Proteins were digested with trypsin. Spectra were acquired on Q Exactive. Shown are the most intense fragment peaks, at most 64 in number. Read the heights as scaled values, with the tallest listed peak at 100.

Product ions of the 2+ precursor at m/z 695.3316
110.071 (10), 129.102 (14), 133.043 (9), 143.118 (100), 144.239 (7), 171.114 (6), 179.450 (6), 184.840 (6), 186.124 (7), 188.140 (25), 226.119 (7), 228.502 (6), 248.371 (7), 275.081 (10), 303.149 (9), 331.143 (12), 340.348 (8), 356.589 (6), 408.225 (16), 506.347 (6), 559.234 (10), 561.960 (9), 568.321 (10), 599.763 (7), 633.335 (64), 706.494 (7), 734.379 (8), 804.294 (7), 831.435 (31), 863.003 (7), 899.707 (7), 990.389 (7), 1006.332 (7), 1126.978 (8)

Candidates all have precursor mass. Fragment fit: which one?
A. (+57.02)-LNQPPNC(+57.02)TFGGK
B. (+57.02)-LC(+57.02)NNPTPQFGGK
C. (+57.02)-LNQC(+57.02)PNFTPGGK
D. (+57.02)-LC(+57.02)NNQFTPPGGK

Select B ((+57.02)-LC(+57.02)NNPTPQFGGK).

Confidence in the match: 0.90
Explained peaks:
m/z 129.10: y1-H2O
m/z 133.04: imm C(cam)
m/z 143.12: a1
m/z 171.11: b1
m/z 186.12: y2-H2O
m/z 226.12: internal PQ
m/z 275.08: internal C(+57.02)N
m/z 303.15: a2
m/z 331.14: b2
m/z 408.23: y4
m/z 559.23: b4
m/z 633.34: y6
m/z 734.38: y7
m/z 831.44: y8